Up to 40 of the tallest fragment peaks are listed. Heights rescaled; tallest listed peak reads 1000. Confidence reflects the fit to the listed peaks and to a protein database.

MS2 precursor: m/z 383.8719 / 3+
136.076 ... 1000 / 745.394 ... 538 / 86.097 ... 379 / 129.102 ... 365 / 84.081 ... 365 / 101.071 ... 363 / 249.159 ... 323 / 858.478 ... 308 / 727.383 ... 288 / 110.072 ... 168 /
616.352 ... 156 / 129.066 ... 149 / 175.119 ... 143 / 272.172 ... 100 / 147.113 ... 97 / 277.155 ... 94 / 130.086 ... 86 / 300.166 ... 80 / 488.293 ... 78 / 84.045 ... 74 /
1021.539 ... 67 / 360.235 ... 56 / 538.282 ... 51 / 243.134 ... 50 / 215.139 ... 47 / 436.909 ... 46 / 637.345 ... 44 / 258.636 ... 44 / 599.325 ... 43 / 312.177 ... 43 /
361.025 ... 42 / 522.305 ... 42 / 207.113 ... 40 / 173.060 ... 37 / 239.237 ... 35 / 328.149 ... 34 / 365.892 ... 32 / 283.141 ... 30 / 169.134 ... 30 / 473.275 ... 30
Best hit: GAYIEQQGKR (almost certain)
Mods: none
Calculated monoisotopic mass: 1148.5938 Da
Mass error: +0.0 ppm
Explained intensity: 78%
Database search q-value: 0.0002
Measured neutral mass: 1148.594 Da
Residues whose order the peaks leave open: G1-A2, G8-K9
Annotated peaks: y1 +R 175.119, y3 +GK 360.235, y4 +Q 488.293, y5 +Q 616.352, y6 +E 745.394, y7 +I 858.478, y8 +Y 1021.539, b2 +GA 129.066, y5-NH3 599.325, y5-NH3²⁺ 300.166, y6-H2O 727.383, y9-NH3²⁺ 538.282, a2 101.071, IE-CO internal 215.139, IE internal 243.134, YI-CO internal 249.159, YI internal 277.155, immonium E-H2O 84.045, immonium K-NH3 84.081, immonium L/I 86.097, immonium Y 136.076

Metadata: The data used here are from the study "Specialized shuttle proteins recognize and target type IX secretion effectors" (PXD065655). Species: Flavobacterium johnsoniae. Cells cross-linked with DSSO, lysed in DDM, anti-GFP agarose pull-down, short SDS-PAGE stacking, in-gel trypsin digest; nanoLC C18 50 cm, Q Exactive Plus, data-dependent top-10 HCD, label-free quantification. Sample details: strain: CJ1827 (streptomycin-resistant derivative of ATCC 17061); material: cell lysate; medium: Casitone Yeast Extract (CYE); extract: anti-GFP co-immunoprecipitation after DSSO cross-linking. Protease used: trypsin. Mass spectrometer: Q Exactive Plus. Charge deconvolution was applied to those fragments whose charge was readable.